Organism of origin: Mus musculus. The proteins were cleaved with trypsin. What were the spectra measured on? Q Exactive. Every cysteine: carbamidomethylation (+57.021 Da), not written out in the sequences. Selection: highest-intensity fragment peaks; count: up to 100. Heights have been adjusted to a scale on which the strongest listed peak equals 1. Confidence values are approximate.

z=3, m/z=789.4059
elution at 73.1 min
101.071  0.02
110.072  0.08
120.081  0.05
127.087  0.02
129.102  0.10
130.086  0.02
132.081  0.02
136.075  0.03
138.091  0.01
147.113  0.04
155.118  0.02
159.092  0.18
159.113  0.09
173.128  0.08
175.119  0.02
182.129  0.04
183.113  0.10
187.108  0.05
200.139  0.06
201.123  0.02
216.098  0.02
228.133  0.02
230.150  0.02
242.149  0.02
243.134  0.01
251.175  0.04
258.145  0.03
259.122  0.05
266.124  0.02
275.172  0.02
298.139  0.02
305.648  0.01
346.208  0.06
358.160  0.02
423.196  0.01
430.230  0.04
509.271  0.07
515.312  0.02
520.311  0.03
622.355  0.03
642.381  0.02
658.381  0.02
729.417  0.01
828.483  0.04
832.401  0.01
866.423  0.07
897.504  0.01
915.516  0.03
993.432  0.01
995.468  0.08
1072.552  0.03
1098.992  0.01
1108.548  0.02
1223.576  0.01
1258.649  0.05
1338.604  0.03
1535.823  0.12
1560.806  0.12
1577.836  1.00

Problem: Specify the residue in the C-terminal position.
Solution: Lysine [K].

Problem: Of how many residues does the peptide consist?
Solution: Its length is 20 residues.

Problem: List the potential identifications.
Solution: SVTKLEK(+42.01)SIDDLEDELYAQK
Probability correct: 95%
Other contenders: -

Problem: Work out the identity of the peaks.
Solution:
- 147.11: y1
- 275.17: y2
- 138.09: y2²⁺
- 346.21: y3
- 509.27: y4
- 622.36: y5
- 866.42: y7
- 995.47: y8
- 1108.55: y9
- 1223.58: y10
- 1338.60: y11
- 187.11: b2
- 658.38: b6
- 828.48: b7
- 915.52: b8
- 1258.65: b11
- 129.10: y1-H2O
- 130.09: y1-NH3
- 258.15: y2-NH3
- 897.50: b8-H2O
- 159.11: a2
- 358.16: internal-DLE
- 101.07: imm Q
- 136.08: imm Y

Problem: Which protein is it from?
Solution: Tropomyosin alpha-1 chain (Tpm1, P58771), residues 245 to 264.

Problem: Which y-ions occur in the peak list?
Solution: y1, y2, y3, y4, y5, y7, y8, y9, y10 and y11.

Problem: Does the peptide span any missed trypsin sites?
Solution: 1, on the C-terminal side of K4.

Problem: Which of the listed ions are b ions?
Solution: b2, b6, b7, b8 and b11.